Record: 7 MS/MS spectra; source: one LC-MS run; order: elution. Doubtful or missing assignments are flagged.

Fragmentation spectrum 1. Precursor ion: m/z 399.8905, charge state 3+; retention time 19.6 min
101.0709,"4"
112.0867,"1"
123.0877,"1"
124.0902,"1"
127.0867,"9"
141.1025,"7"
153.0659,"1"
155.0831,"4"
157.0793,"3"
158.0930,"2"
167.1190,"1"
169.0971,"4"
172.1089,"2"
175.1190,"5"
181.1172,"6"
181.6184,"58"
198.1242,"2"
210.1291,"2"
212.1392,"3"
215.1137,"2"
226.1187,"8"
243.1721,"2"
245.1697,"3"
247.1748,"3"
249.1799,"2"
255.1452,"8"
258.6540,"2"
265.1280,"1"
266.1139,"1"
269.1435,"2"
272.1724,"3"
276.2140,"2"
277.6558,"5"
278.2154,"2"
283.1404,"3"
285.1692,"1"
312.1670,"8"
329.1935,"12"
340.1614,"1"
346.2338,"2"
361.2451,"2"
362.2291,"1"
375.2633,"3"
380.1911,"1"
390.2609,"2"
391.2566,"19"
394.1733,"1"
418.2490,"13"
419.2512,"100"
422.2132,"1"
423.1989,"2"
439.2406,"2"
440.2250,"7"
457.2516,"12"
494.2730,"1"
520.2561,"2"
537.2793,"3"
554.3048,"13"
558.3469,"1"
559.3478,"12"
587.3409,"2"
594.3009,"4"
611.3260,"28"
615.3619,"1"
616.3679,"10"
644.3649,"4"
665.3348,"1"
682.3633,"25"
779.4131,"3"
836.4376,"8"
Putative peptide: [iTRAQ8plex]-GGPGAPAAS[Dehydrated]AR, more likely than not or [iTRAQ8plex]-GGPGPAAAS[Dehydrated]AR, less likely
These differ by one swap of neighbours.
Explained peaks, taking the likeliest candidate: 175.1190 y1, 158.0930 y3^2, 457.2516 y5, 554.3048 y6, 277.6558 y6^2, 682.3633 y8, 779.4131 y9, 836.4376 y10, 419.2512 b2, 644.3649 b5, 439.2406 y5-18, 440.2250 y5-17, 537.2793 y6-17, 269.1435 y6-17^2, 665.3348 y8-17, 391.2566 a2, 616.3679 a5, 127.0867 internal GP-28, 141.1025 internal AP-28, 155.0831 internal GP, 169.0971 internal AP, 226.1187 internal PGA, 283.1404 internal GPGA, 380.1911 internal PAAS[Dehydrated]A, 112.0867 imm(R-17)

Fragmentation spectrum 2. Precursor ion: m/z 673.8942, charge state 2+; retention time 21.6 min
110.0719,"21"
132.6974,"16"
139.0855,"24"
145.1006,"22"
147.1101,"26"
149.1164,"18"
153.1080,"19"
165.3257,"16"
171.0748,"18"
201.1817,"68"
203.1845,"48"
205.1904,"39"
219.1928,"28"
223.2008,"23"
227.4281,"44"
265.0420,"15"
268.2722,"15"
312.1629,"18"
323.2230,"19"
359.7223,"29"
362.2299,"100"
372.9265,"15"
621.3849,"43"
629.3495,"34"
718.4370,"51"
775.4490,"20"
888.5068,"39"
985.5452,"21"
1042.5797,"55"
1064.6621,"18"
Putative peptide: [iTRAQ8plex]-GPP[Oxidation]GPP[Oxidation]GK[iTRAQ8plex], more likely than not
Explained peaks: 621.3849 y3, 718.4370 y4, 359.7223 y4^2, 775.4490 y5, 888.5068 y6, 985.5452 y7, 362.2299 b1, 629.3495 b4

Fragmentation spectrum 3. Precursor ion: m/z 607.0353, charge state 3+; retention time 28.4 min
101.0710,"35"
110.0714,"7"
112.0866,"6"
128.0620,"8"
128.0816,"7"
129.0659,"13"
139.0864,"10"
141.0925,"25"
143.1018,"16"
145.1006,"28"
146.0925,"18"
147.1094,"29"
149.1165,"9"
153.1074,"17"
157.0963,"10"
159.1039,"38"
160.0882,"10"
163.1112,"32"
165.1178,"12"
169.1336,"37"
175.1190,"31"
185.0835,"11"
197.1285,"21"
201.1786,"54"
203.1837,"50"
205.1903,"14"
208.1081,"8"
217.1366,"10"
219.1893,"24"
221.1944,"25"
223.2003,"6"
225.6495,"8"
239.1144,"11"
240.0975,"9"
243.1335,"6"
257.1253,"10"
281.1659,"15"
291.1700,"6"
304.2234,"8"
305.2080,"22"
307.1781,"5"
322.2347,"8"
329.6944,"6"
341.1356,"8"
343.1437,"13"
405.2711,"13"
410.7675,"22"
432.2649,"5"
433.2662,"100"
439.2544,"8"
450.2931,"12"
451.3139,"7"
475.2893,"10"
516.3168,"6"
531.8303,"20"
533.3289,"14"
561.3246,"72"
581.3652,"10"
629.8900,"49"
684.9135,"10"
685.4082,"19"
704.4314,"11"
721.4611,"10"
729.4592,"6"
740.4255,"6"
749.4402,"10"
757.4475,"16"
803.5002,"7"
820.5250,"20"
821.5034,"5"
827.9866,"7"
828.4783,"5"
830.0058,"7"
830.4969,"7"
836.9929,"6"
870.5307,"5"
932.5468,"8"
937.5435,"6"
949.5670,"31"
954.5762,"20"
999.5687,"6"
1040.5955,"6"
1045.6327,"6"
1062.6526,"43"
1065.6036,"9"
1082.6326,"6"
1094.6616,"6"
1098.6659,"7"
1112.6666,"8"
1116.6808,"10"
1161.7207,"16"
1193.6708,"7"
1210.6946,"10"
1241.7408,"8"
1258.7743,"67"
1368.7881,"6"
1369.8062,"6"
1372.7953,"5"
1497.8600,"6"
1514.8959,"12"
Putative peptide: [iTRAQ8plex]-AGQPVTLHLR[Methyl]RPR, less likely or [iTRAQ8plex]-AGQPVTLHLRR[Methyl]PR, less likely or [iTRAQ8plex]-AGQPVLTHLR[Methyl]RPR, less likely
Explained peaks, taking the likeliest candidate: 175.1190 y1, 1062.6526 y8, 531.8303 y8^2, 1161.7207 y9, 581.3652 y9^2, 1258.7743 y10, 629.8900 y10^2, 433.2662 b2, 561.3246 b3, 757.4475 b5, 1045.6327 y8-17, 1241.7408 y10-17, 1369.8062 y11-17, 684.9135 y11-18^2, 685.4082 y11-17^2, 405.2711 a2, 533.3289 a3, 101.0710 imm(Q), 110.0714 imm(H), 112.0866 imm(R-17), 305.2080 tag ion

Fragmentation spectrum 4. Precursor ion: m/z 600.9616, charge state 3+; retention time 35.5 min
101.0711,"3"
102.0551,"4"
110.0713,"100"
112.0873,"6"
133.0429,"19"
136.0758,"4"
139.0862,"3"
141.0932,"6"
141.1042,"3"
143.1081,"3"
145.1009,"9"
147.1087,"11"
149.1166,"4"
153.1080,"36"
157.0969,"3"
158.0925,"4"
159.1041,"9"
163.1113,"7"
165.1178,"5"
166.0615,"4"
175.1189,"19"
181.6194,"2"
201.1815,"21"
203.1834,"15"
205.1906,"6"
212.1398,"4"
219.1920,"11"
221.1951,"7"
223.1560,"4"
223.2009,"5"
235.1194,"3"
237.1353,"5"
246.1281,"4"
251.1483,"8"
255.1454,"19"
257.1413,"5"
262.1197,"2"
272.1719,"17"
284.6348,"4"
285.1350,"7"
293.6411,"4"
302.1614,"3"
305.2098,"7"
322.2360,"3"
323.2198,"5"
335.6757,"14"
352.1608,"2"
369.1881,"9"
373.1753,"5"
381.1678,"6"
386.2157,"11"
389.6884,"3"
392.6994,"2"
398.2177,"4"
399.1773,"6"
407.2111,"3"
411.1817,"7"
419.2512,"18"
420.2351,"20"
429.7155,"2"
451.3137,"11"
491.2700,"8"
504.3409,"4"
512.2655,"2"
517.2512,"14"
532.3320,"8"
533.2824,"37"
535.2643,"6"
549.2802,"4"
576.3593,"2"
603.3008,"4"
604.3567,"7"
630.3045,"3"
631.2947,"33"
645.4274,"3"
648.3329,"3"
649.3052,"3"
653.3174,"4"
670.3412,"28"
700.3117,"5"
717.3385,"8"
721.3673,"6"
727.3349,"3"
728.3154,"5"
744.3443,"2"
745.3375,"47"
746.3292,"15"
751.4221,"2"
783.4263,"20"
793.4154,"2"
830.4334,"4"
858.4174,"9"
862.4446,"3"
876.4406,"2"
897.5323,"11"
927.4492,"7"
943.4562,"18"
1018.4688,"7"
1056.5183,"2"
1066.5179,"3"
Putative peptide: not identified

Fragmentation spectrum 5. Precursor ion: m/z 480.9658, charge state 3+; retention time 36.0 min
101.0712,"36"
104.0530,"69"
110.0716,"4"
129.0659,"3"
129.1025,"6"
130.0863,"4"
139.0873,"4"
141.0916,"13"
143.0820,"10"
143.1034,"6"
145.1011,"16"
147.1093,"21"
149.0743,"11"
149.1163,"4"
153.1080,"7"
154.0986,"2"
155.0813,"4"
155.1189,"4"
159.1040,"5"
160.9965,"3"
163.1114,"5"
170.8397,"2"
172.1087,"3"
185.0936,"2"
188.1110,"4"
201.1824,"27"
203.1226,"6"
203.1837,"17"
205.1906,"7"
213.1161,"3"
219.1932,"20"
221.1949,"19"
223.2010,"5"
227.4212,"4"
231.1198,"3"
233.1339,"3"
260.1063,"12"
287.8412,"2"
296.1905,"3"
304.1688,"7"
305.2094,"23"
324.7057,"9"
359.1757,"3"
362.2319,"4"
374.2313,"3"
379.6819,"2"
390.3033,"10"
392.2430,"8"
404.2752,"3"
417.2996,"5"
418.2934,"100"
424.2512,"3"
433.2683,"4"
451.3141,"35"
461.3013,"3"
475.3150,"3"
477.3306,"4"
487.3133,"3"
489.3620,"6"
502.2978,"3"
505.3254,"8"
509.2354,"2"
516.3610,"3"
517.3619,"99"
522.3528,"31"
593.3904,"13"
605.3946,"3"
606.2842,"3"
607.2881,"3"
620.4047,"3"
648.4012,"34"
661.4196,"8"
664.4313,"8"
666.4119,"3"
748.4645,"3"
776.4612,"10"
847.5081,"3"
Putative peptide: [iTRAQ8plex]-IVMQAAAK[iTRAQ8plex] with an M+1 precursor, almost certain
Explained peaks: 451.3141 y1, 522.3528 y2, 593.3904 y3, 664.4313 y4, 418.2934 b1, 517.3619 b2, 648.4012 b3, 776.4612 b4, 847.5081 b5, 505.3254 y2-17, 390.3033 a1, 489.3620 a2, 620.4047 a3, 748.4645 a4, 143.0820 internal AA, 260.1063 internal MQ, 359.1757 internal VMQ, 101.0712 imm(Q), 104.0530 imm(M), 305.2094 tag ion

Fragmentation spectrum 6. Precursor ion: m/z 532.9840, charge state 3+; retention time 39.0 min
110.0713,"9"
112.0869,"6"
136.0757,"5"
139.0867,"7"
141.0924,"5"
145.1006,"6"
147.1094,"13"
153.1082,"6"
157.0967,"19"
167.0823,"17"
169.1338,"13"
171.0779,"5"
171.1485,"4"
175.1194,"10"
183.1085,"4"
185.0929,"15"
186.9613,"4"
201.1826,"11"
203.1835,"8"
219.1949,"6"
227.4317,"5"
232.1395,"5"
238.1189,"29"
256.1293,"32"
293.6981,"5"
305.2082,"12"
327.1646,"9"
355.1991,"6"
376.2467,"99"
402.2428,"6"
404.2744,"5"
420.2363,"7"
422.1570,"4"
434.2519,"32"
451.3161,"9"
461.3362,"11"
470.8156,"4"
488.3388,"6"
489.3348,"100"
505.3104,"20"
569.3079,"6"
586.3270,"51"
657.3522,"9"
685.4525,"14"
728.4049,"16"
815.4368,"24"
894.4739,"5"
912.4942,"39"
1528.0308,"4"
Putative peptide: [iTRAQ8plex]-AIPVPSAAPSAVGR, almost certain
Explained peaks: 175.1194 y1, 232.1395 y2, 402.2428 y4, 586.3270 y6, 728.4049 y8, 815.4368 y9, 912.4942 y10, 376.2467 b1, 489.3348 b2, 685.4525 b4, 569.3079 y6-17, 894.4739 y10-18, 461.3362 a2, 157.0967 internal VG, 167.0823 internal PS-18, 185.0929 internal PS, 238.1189 internal PSA-18, 256.1293 internal PSA, 327.1646 internal PSAA, 355.1991 internal VPSA, 112.0869 imm(R-17)

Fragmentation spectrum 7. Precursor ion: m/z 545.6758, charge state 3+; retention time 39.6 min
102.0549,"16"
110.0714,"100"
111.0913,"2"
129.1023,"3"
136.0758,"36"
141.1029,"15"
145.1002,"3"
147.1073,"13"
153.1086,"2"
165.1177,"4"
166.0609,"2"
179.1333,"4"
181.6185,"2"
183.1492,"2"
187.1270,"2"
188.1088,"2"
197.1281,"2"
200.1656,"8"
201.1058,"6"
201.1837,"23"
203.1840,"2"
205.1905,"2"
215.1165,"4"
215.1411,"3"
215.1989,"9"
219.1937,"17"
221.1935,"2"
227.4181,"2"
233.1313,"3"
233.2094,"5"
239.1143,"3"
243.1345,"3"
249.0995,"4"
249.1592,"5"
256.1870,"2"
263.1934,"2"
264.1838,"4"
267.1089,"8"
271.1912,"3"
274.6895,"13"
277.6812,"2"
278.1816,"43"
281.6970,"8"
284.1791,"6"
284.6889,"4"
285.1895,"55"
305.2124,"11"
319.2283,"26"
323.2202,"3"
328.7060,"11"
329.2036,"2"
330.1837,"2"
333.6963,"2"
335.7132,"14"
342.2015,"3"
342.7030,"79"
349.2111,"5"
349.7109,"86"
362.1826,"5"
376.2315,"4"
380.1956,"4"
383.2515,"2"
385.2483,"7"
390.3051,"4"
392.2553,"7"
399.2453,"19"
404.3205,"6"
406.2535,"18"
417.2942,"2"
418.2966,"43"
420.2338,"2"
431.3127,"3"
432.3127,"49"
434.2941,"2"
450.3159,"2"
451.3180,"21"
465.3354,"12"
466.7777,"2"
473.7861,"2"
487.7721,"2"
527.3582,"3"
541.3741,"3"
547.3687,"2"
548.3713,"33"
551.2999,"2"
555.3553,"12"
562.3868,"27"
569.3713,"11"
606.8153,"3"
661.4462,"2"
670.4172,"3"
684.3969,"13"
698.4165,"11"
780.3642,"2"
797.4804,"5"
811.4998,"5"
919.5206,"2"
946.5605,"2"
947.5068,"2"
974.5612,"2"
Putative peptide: [iTRAQ8plex]-IHE[Methyl]LYLPK[iTRAQ8plex], more likely than not
Explained peaks: 451.3180 y1, 548.3713 y2, 274.6895 y2^2, 418.2966 b1, 555.3553 b2, 278.1816 b2^2, 698.4165 b3, 349.7109 b3^2, 811.4998 b4, 406.2535 b4^2, 974.5612 b5, 434.2941 y1-17, 390.3051 a1, 527.3582 a2, 670.4172 a3, 946.5605 a5, 110.0714 imm(H), 136.0758 imm(Y), 305.2124 tag ion

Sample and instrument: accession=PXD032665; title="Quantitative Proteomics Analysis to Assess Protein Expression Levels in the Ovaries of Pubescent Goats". Species of origin: Capra hircus. Recorded for this sample: strain: Anhui white goat; material: ovary; itraq mix: prepubertal and pubertal ovaries. Protease used: trypsin. MS used: Q Exactive HF.